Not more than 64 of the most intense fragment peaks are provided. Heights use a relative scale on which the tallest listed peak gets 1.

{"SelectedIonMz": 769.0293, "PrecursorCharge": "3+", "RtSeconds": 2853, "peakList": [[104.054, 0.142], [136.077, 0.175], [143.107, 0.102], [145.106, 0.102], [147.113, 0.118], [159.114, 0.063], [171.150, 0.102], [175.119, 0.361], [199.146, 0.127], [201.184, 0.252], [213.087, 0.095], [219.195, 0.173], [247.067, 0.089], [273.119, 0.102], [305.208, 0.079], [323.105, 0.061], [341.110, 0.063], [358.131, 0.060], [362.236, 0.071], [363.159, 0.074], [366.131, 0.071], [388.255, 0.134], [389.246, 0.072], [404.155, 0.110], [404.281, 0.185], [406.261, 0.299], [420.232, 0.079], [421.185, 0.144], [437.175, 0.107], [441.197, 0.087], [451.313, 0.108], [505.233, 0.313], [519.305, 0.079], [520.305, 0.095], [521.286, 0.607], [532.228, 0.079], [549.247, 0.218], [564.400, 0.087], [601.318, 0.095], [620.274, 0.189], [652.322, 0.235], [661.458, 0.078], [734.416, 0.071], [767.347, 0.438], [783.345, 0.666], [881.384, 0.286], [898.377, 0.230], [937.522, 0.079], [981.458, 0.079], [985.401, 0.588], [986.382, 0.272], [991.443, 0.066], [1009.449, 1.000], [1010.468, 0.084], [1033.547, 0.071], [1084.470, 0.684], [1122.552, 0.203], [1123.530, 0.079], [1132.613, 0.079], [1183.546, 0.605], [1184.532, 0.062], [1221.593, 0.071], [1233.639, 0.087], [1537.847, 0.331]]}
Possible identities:
* [iTRAQ8plex]-TDMDNQIVVSDYAQMDR | very strong, 99%
Modified residues: an iTRAQ 8-plex tag on the N-terminus; Monoisotopic mass: 2304.0669 Da; Explained intensity: 64%; Backbone bonds with an ion: 15 of 16; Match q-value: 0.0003; Protein match: T-complex protein 1 subunit delta (CCT4, P50991); Location: 258-274; Species: Homo sapiens; Neutral mass: 2304.066 Da; Stretches of unproven order: M15-D16
Annotated peaks: imm. M = 104.054, imm. Y = 136.077, y1+ = 175.119, y2-NH3+ = 273.119, int SDY = 366.131, y3-NH3+ = 404.155, b1+ = 406.261, y3+ = 421.185, b2+ = 521.286, y4-NH3+ = 532.228, y4+ = 549.247, y5+ = 620.274, b3+ = 652.322, b4+ = 767.347, y6+ = 783.345, b5+ = 881.384, y7+ = 898.377, a6+ = 981.458, y8+ = 985.401, b6-H2O+ = 991.443, b6+ = 1009.449, y9+ = 1084.470, b7+ = 1122.552, y10+ = 1183.546, b8+ = 1221.593

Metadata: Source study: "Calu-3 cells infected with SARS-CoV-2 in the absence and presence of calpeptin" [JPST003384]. Sample organism: Homo sapiens. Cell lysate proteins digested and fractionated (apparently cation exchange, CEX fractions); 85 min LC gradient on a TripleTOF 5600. Sample details: strain: Calu-3; material: cells. The protease here was trypsin. Note that the instrument was TripleTOF 5600.